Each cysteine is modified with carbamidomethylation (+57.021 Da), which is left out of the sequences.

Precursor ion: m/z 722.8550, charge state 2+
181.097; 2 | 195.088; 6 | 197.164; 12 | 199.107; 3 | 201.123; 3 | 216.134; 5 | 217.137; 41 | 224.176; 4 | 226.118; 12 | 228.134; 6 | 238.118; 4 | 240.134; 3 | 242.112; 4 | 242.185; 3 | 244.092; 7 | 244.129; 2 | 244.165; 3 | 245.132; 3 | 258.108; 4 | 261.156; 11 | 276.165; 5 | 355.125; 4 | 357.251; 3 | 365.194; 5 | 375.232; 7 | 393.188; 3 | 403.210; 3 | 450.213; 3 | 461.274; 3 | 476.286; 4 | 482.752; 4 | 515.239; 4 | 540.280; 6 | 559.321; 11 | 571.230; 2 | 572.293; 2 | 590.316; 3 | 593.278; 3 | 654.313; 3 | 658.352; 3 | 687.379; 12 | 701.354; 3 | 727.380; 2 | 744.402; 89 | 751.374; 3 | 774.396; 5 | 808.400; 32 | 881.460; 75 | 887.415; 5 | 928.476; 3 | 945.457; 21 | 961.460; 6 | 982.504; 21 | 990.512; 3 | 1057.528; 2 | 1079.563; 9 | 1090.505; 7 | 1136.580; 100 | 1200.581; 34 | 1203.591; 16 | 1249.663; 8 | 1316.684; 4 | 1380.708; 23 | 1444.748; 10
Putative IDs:
  MIGPTHGQM(+15.99)TVTR [confident]
Formula: C59H101N19O19S2
Bonds covered: 8 of 12
From protein: Tyrosine-protein kinase JAK1 (JAK1, P23458)
Order not shown by the fragments: M1-I2, P4-T5, Q8-M9, T12-R13
Explained peaks:
y11-CH4SO: 1136.580
y7-CH4SO: 744.402
y8-CH4SO: 881.460
a2: 217.137
y11: 1200.581
y7: 808.400
y9-CH4SO: 982.504
y8: 945.457
y6-CH4SO: 687.379
y5-CH4SO: 559.321
y10-CH4SO: 1079.563
y12-CH4SO: 1249.663
y3: 375.232
y10-CH4SO²⁺: 540.280
y2: 276.165
y4: 476.286
y9-NH3²⁺: 515.239
b2: 245.132
y6: 751.374
int GPTH: 393.188
y10²⁺: 572.293

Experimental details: The biological material was derived from Homo sapiens. The protein sample was treated with trypsin for digestion. For these measurements the instrument was Q Exactive. Note that fragments of known charge are reported as if singly charged.